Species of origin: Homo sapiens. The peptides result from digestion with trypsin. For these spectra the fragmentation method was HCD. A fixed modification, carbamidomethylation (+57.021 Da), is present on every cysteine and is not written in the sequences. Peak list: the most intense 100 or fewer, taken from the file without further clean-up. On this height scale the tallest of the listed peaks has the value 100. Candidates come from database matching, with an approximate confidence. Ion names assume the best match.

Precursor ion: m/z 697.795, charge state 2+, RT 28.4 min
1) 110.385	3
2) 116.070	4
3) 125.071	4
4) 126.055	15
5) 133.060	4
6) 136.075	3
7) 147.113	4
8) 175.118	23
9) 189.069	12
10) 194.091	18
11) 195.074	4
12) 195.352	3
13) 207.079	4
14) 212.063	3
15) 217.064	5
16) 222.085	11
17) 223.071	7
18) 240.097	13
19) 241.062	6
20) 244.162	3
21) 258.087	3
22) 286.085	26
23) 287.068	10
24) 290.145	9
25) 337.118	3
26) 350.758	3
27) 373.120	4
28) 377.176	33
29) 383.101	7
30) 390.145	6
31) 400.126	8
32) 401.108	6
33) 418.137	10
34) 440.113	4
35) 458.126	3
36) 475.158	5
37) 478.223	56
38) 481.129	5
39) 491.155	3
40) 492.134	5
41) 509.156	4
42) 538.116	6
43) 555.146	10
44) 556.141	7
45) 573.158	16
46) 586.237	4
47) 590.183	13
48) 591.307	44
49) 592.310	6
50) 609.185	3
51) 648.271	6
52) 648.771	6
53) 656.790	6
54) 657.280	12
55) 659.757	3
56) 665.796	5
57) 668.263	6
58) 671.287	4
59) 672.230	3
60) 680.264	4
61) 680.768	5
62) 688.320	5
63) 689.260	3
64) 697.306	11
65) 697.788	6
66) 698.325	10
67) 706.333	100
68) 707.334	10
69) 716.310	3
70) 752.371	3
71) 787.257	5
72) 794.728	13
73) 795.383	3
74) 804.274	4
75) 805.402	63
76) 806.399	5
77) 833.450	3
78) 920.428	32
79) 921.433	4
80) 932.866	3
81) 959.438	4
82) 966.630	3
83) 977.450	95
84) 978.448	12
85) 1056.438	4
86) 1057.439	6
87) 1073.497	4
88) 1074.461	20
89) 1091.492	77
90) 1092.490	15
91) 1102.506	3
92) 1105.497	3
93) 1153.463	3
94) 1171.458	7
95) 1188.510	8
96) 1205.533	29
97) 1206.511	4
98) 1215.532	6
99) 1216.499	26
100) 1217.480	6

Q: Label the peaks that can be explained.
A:
y1	175.12
b2-CH4SO	240.10
b2-H2O	286.09
b2-NH3	287.07
y2	290.15
y3	377.18
a3	390.15
b3-H2O	400.13
b3-NH3	401.11
b3	418.14
b4	475.16
y4	478.22
b5-NH3	573.16
b5	590.18
y5	591.31
y5 isotope	592.31
p-CH4SO^2	665.80
b6-NH3	672.23
y6-H2O	688.32
y6	706.33
y6 isotope	707.33
b7-NH3	787.26
b7	804.27
y7	805.40
y7 isotope	806.40
y8	920.43
y8 isotope	921.43
y9-H2O	959.44
y9	977.45
y9 isotope	978.45
y10-NH3	1074.46
y10	1091.49
y10 isotope	1092.49
y11-NH3	1188.51
y11	1205.53

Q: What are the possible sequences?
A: [Acetyl]-M[Oxidation]NNGDVDLTSDR
Est. probability: 99%

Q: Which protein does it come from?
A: Contactin-1 (CNTN1, Q12860), residues 79 to 90.

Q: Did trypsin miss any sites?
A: Zero missed sites.